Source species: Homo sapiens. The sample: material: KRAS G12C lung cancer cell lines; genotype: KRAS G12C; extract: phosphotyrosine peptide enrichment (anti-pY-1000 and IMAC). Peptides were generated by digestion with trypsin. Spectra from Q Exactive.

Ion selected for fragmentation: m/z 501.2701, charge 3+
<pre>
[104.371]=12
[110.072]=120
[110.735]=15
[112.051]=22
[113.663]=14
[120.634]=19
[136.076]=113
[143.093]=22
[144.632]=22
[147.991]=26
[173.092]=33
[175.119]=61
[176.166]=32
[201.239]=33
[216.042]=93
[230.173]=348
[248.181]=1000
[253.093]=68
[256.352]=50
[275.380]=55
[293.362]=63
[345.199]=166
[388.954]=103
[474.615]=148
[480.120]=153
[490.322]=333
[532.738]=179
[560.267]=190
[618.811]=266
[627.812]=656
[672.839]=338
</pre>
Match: unassigned
Observed mass: 1500.788 Da